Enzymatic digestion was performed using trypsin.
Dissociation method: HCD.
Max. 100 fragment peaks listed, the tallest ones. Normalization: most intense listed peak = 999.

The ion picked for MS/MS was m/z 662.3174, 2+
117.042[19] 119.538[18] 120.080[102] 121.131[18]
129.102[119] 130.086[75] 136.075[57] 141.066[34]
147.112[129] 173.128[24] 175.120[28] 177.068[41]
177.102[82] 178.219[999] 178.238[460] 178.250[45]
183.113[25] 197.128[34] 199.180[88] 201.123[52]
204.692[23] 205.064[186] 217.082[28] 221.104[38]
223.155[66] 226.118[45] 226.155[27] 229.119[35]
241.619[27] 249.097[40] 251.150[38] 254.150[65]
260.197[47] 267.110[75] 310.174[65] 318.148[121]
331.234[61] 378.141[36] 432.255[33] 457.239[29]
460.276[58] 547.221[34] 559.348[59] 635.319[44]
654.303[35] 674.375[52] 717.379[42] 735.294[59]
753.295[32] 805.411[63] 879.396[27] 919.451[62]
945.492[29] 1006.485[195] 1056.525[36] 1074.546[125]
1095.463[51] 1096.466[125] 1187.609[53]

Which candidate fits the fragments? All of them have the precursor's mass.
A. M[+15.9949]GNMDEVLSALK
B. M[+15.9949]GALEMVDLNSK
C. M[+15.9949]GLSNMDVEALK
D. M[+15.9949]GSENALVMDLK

The answer is M[+15.9949]GLSNMDVEALK, option C.

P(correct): 99%
Marked peaks: y1-H2O at 129.102, y1-NH3 at 130.086, b2-CH4SO at 141.066, y1 at 147.112, a2 at 177.068, b2 at 205.064, b3-CH4SO at 254.150, y2 at 260.197, b3 at 318.148, y3 at 331.234, y4 at 460.276, y5 at 559.348, y6 at 674.375, y7 at 805.411, y8 at 919.451, y9 at 1006.485